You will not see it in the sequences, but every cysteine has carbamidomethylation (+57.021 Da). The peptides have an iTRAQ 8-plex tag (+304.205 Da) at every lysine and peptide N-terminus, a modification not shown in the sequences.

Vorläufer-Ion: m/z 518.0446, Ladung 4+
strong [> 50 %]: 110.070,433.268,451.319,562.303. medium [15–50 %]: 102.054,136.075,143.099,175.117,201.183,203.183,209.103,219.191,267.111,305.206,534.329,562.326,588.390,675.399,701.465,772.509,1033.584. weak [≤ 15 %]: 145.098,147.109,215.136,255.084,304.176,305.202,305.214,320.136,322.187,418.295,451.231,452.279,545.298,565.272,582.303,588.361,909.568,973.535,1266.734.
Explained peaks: 451.319 (y1+ +K), 701.465 (y3+ +LH), 772.509 (y4+ +A), 909.568 (y5+ +H), 433.268 (b1+ +Q), 562.303 (b2+ +E), 675.399 (b3+ +L), 545.298 (b2-NH3+), 534.329 (a2+), 209.103 (int(HA)), 267.111 (int(EH)), 322.187 (int(HAL)), 451.231 (int(LEHA)), 102.054 (imm E), 110.070 (imm H), 305.214 (tag ion)
Call: QELENLEHALHK - 99%
Modifications: only the fixed ones
Elemental formula: C77[13C]14H149N25[15N]2O27
Calculated mass: 2068.1527 Da
Matched intensity: 52%
Protein match: Prephenate/arogenate dehydrogenase domain-containing protein (Ahy_A07g031790, A0A445C535)
Order not fixed by the main ion series: E4-E7, L10-H11

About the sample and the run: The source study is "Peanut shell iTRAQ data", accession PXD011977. The sample material stems from Arachis hypogaea. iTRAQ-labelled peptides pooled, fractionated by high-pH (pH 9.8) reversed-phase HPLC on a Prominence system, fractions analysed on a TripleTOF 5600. Cleavage enzyme: trypsin. Acquisition was done on TripleTOF 5600.